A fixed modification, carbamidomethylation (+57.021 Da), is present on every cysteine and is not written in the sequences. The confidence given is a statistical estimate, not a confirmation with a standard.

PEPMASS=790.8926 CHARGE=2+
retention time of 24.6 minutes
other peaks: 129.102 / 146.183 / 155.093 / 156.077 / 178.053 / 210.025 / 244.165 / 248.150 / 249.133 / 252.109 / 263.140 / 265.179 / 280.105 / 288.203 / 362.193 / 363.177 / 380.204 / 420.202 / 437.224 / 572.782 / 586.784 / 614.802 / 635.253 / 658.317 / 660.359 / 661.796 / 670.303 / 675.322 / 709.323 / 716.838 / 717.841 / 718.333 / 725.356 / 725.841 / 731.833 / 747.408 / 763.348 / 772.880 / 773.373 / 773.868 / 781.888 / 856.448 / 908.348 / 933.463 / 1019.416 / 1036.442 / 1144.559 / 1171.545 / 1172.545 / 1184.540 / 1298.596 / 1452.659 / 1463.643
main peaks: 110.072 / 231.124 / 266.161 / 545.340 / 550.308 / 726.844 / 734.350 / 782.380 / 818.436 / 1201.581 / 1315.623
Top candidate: KHNGPNDASDGTVRL
Assignment confidence: 99%
Modified residues: none
Formula: C64H105N23O24
Cleavages seen: 8 of 14
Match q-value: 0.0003
Organism: Homo sapiens
Observed mass: 1579.771 Da
Peak annotations: 110.072 [immonium H]; 248.150 [b2-H2O]; 249.133 [b2-NH3]; 252.109 [int HN]; 266.161 [b2]; 288.203 [y2]; 362.193 [b3-H2O]; 363.177 [b3-NH3]; 380.204 [b3]; 420.202 [b4-NH3]; 437.224 [b4]; 545.340 [y5]; 572.782 [y11(2+)]; 658.317 [y13(2+)]; 716.838 [b14-NH3(2+)]; 717.841 [y14-H2O(2+)]; 718.333 [y14-NH3(2+)]; 726.844 [y14(2+)]; 763.348 [b7]; 781.888 [precursor-H2O(2+)]; 782.380 [precursor-NH3(2+)]; 818.436 [y8]; 933.463 [y9]; 1019.416 [b10-NH3]; 1036.442 [b10]; 1144.559 [y11]; 1201.581 [y12]; 1298.596 [y13-NH3]; 1315.623 [y13]

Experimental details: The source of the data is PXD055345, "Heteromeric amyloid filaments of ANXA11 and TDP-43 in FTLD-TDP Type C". Organism of origin: Homo sapiens. The sample: material: prefrontal cortex, sarkosyl-insoluble filament extract; clinical group: FTLD-TDP type C; extract: sarkosyl-insoluble, chymotrypsin digest; fraction: 1. Enzyme: chymotrypsin. Setup: Q Exactive Plus, HCD.